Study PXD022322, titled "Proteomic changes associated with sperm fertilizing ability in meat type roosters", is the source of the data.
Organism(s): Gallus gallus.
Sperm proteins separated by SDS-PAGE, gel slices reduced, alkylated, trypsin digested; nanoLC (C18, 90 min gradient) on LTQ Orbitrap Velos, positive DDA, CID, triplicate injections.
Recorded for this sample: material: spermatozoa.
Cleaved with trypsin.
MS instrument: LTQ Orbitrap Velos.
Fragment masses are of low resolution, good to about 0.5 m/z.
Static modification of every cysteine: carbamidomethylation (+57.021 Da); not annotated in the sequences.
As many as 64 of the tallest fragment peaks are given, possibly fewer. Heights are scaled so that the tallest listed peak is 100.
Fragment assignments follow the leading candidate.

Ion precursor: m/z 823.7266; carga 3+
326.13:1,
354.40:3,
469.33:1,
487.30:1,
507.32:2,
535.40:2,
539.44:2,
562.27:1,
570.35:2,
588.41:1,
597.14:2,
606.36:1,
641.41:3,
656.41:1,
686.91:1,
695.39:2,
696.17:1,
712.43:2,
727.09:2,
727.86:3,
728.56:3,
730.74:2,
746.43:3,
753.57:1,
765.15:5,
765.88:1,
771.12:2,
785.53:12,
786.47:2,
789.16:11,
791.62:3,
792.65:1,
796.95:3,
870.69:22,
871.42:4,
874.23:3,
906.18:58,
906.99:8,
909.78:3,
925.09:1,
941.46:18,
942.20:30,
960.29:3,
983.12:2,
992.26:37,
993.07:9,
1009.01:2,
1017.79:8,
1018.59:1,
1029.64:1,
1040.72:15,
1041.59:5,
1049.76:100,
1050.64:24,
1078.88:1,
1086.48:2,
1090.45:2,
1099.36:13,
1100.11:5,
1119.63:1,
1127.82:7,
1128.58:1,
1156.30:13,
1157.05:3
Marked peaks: [(727.86, "y12²⁺"), (785.53, "y13²⁺"), (870.69, "y15²⁺"), (906.18, "y16²⁺"), (941.46, "y17²⁺"), (992.26, "y18²⁺"), (1049.76, "y19²⁺"), (1099.36, "y20²⁺"), (1127.82, "y21²⁺"), (1156.30, "y22²⁺"), (796.95, "b17²⁺"), (1040.72, "y19-H2O²⁺"), (641.41, "b8-H2O"), (712.43, "b9-H2O")]
Match: GTGGVDTAAVADVYDISNLDRM(ox)GR (confidence 99%)
Modifications: oxidation on M22
Backbone bonds with an ion: 11 of 23
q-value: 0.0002
Precursor neutral mass: 2468.158 Da